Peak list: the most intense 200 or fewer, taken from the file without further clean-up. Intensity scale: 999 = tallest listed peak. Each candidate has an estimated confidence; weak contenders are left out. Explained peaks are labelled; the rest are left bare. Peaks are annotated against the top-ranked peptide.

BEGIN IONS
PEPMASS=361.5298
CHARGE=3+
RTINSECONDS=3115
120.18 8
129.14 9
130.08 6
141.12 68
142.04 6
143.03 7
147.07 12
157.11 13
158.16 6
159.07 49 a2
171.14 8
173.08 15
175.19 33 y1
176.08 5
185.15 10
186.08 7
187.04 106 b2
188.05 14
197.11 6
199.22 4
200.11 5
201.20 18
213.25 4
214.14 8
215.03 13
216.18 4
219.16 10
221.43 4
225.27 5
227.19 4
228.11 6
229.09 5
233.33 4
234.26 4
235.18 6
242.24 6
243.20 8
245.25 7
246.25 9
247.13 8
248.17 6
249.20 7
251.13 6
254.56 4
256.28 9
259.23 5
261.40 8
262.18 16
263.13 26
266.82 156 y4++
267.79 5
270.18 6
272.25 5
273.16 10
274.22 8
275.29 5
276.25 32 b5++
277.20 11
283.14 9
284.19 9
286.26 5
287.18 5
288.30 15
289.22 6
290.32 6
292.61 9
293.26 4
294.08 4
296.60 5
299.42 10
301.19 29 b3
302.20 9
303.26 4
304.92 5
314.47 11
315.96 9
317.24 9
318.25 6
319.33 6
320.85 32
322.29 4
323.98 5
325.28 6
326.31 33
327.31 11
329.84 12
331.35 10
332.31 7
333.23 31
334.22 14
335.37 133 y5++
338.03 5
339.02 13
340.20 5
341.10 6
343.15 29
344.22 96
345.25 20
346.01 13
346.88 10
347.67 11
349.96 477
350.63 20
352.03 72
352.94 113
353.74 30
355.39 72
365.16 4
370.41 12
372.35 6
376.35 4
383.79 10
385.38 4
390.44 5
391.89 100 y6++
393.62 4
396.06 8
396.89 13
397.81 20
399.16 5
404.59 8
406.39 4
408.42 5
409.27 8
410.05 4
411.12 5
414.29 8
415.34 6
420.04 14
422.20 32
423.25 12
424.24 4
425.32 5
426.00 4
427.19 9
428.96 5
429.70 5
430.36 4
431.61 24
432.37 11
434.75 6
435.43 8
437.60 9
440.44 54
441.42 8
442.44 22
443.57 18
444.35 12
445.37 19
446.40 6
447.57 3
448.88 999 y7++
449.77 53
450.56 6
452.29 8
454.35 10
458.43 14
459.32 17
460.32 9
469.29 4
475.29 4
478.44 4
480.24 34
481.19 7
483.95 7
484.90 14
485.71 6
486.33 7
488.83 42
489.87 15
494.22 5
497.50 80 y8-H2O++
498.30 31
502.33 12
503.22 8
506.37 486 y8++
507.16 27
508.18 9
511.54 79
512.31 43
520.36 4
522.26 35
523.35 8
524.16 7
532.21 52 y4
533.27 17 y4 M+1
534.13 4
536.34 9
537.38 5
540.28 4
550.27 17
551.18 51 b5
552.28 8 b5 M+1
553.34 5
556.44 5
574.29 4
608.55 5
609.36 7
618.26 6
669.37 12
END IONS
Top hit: ADNLHPFIR - 0.99
Elemental formula: C49H75N15O13 | Bond coverage: 6 of 8 | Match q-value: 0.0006 | Neutral mass: 1081.568 Da

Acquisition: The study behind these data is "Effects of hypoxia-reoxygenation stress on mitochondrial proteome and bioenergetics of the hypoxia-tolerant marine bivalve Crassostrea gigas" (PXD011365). organism=Magallana gigas. Sample details: material: gill mitochondria; extract: phosphoprotein-enriched mitochondrial proteins. Protein cleavage by trypsin. Peptides were fragmented with CID. Fragment m/z values are accurate only to about 0.5.